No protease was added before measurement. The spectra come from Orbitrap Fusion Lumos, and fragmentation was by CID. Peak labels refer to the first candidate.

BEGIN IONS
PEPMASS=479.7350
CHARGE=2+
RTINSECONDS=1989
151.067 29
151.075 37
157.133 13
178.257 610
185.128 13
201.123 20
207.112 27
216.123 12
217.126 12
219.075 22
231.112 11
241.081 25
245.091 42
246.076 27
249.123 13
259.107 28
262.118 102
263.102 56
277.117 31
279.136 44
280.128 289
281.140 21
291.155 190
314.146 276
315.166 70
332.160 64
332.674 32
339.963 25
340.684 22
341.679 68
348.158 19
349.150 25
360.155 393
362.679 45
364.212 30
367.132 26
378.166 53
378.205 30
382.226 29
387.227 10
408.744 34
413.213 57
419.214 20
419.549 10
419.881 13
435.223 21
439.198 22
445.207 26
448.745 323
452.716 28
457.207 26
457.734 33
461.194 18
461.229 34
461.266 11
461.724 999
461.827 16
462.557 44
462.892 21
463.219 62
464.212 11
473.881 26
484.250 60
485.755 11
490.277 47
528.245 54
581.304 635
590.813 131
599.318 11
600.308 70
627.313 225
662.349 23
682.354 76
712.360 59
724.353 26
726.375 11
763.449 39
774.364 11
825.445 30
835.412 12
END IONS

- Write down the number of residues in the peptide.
  Number of residues: 9.

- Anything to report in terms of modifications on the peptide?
  No, none to report.

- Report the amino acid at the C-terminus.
  S = serine.

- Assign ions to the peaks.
  y3 +HAS 314.146
y4 +V 413.213
y4^2 207.112
y5 +A 484.250
y6 +P 581.304
y6^2 291.155
y7 +T 682.354
y7^2 341.679
b2 +EF 277.117
b3 +T 378.166
y7-18^2 332.674
b2-18 259.107
b3-18 360.155
b4-18 457.207
b5-18 528.245
b6-18 627.313
b8-18 835.412
a2 249.123

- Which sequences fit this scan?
  EFTPAVHAS
Probability: 0.99
Runners-up: -

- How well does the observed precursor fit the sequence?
  The mass error is -0.2 ppm, as the calculated m/z is 479.7351.